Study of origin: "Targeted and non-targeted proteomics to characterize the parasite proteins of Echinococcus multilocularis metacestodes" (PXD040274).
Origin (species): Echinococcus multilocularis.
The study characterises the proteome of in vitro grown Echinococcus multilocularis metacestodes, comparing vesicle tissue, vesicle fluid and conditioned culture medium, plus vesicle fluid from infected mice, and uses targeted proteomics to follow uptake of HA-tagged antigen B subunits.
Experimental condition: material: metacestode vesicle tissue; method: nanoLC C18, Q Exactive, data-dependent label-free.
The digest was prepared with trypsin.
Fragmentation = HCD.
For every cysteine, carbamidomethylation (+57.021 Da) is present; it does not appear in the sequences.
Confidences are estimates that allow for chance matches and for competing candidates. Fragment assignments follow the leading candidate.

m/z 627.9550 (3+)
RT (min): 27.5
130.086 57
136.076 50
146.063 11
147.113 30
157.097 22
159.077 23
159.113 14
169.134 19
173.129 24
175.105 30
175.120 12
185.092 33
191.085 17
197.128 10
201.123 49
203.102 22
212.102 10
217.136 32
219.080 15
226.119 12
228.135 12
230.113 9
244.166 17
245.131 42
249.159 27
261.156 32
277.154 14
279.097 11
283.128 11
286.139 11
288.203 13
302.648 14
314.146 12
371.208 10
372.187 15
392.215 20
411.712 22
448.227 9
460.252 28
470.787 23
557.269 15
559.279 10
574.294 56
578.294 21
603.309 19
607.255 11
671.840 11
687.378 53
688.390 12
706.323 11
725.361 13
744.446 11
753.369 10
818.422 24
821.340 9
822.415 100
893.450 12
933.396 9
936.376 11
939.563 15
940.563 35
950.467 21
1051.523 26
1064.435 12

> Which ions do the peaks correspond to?
  147.11 y1
  261.16 y2
  460.25 y4
  574.29 y5
  687.38 y6
  818.42 y7
  219.08 b2
  607.26 b5
  706.32 b6
  821.34 b7
  936.38 b8
  1064.44 b9
  130.09 y1-NH3
  372.19 y3-NH3
  557.27 y5-NH3
  191.09 a2
  314.15 internal NAQ

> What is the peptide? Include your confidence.
MSMKEVDDQMLNAQNK
Estimated probability: 99%

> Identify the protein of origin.
Tubulin beta-1 chain (TUB-1, Q9NFZ7), residues 321 to 336 (shared; other genes: 1).

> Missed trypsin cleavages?
1 found, after K4.

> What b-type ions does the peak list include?
b2, b5, b6, b7, b8 and b9.

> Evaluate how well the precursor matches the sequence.
That is an error of +0.1 ppm, since the calculated m/z is 627.9550.